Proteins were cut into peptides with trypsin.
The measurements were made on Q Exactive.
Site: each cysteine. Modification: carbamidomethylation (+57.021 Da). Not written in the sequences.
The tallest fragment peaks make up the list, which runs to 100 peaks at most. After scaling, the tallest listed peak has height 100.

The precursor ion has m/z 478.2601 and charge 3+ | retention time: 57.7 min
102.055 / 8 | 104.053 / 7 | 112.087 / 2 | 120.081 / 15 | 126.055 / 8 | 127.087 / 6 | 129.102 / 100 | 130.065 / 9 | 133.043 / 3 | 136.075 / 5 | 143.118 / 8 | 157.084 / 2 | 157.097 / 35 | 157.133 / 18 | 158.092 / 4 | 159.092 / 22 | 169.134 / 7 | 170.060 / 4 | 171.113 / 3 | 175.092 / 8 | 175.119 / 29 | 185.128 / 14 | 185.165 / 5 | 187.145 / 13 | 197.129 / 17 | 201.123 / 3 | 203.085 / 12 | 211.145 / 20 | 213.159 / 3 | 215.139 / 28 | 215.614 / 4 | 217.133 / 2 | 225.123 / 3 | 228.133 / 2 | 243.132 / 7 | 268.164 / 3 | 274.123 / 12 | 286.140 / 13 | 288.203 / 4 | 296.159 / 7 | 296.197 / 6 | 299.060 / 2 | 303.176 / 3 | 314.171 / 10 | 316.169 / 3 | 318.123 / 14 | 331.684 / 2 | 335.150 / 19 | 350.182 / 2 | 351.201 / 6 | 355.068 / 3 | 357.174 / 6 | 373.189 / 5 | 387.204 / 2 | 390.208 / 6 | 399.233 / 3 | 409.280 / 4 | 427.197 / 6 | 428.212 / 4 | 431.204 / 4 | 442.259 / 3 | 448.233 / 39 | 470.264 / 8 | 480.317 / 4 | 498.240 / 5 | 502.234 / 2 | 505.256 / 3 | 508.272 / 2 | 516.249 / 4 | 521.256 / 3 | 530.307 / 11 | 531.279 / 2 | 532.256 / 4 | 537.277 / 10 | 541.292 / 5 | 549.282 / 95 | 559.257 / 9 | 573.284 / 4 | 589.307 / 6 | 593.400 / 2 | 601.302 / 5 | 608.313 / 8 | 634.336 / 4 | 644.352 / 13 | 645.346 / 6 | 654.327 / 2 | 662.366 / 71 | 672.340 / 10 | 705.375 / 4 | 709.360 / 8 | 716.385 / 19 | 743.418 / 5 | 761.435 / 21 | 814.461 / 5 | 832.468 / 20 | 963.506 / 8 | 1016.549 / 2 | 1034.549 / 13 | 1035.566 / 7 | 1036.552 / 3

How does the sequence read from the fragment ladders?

The precursor ion at m/z 478.2601 carries charge 3+, so its neutral mass is 1431.758 Da.

y ladder (C-terminus first), start = water + proton (19.018):
y1 175.119: +156.101 = R
y2 335.150: +160.031 = C(+57.02)
y3 448.233: +113.083 = L/I
y4 549.282: +101.049 = T
y5 662.366: +113.084 = L/I
y6 761.435: +99.069 = V
y7 832.468: +71.033 = A
y8 963.506: +131.038 = M
y9 1034.549: +71.043 = A
What is left from the last y ion to MH+: 398.22 = residues left unassigned

Series: b; read from: N-terminus; start: a proton (1.007):
b ion 157.097: +156.090 = a gap that fits R, or G + V (order open)
b ion 286.140: +129.043 = E
b ion 470.264: +184.124 = a gap that fits A + L/I (order open)
b ion 601.302: +131.038 = M
b ion 672.340: +71.038 = A

Given the precursor mass, the b ion at 286.140 and the y ion at 1034.549 break bonds that are 113.08 apart: L/I

Sequence with mass gaps: [156.090 Da]ELAMAVLTLCR. L stands for leucine or isoleucine, which have the same mass.

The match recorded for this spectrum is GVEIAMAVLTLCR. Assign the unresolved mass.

GV accounts for the 156.090 gap (calc. 156.090).
The whole peptide comes to 1431.758 Da, against 1431.758 measured.

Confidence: 99%
Fragment assignments: 175.119 is y1; 335.150 is y2; 448.233 is y3; 549.282 is y4; 662.366 is y5; 331.684 is y5^2+; 761.435 is y6; 832.468 is y7; 963.506 is y8; 1034.549 is y9; 157.097 is b2; 286.140 is b3; 470.264 is b5; 601.302 is b6; 672.340 is b7; 158.092 is y1-NH3; 318.123 is y2-NH3; 431.204 is y3-NH3; 532.256 is y4-NH3; 644.352 is y5-H2O; 645.346 is y5-NH3; 743.418 is y6-H2O; 814.461 is y7-H2O; 654.327 is b7-H2O; 129.102 is a2; 143.118 is int. AV-CO; 157.133 is int. IA-CO; 171.113 is int. AV; 175.092 is int. AM-CO; 185.128 is int. IA; 185.165 is int. VL-CO; 187.145 is int. LT-CO; 197.129 is int. LT-H2O; 203.085 is int. AM; 213.159 is int. VL; 215.139 is int. LT; 225.123 is int. EI-H2O; 243.132 is int. EI; 274.123 is int. LC; 296.159 is int. EIA-H2O; 314.171 is int. EIA; 316.169 is int. IAM; 373.189 is int. AMAV; 387.204 is int. IAMA; 102.055 is immonium E; 104.053 is immonium M; 112.087 is immonium R-NH3; 133.043 is immonium C(cam)